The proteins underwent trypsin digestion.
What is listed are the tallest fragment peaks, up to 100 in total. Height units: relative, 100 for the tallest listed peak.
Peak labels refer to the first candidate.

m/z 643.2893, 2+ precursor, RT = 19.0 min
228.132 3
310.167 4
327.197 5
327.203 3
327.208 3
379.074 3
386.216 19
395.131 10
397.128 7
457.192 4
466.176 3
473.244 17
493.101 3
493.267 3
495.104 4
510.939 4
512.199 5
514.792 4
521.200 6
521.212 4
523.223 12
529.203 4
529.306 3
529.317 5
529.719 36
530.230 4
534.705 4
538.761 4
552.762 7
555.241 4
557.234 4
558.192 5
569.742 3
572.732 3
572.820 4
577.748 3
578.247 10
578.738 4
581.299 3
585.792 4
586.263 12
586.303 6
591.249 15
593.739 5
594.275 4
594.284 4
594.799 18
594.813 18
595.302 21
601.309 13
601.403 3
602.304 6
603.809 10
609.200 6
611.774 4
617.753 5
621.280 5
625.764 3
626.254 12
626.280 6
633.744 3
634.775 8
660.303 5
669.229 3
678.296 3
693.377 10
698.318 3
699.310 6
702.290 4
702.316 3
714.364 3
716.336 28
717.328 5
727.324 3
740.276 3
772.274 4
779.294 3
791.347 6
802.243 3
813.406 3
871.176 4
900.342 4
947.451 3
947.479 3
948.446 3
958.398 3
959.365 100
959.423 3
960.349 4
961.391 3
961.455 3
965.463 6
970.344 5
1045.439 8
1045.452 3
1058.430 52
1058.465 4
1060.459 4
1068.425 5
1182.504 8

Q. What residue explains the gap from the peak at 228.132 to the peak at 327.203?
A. The residue matching the gap of 99.071 is valine (V), residue mass 99.068.

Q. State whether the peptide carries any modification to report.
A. Yes. Modification(s): phosphorylation on Y4.

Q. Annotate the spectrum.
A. 386.22 is y3 +PNR | 473.24 is y4 +S | 601.31 is y5 +Q | 716.34 is y6 +D | 959.37 is y7 +Y[+79.9663] | 1058.43 is y8 +V | 529.72 is y8++ | 586.26 is y9++ +L | 228.13 is b2 +NL | 327.20 is b3 +V | 900.34 is b7 | 698.32 is y6-H2O | 699.31 is y6-NH3 | 521.20 is y8-NH3++ | 577.75 is y9-NH3++ | 594.28 is prec-H3PO4++ | 634.78 is prec-NH3++

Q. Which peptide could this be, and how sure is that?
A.
#1 NLVY[+79.9663]DQSPNR | 90%